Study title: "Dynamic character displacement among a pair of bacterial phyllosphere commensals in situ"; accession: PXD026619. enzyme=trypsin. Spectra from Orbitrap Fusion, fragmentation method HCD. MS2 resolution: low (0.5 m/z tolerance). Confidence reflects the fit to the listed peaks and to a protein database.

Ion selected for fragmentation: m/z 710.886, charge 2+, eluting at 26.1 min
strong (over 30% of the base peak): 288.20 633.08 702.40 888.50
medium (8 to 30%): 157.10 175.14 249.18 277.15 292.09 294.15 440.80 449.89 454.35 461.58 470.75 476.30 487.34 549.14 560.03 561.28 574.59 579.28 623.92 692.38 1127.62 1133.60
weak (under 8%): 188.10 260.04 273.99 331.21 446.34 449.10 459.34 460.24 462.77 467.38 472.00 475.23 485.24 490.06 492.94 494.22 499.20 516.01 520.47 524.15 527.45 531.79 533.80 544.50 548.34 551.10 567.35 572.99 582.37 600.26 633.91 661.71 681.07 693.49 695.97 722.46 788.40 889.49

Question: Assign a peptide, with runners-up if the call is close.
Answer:
* RHPIEQVGSELR (almost certain, 99%)

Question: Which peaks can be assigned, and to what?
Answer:
175.14 → y1
288.20 → y2
561.28 → y5
788.40 → y7
1127.62 → y10
633.08 → y11++
294.15 → b2
1133.60 → b10
157.10 → y1-H2O
277.15 → b2-NH3
476.30 → a4
487.34 → b4-NH3 or y4-NH3
623.92 → b11++ or y11-H2O++

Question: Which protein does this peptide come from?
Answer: Ketol-acid reductoisomerase (ilvC, A0ABU5LRT0, Sphingomonas sanguinis), residues 311 to 322; number of other genes with the same peptide: 1.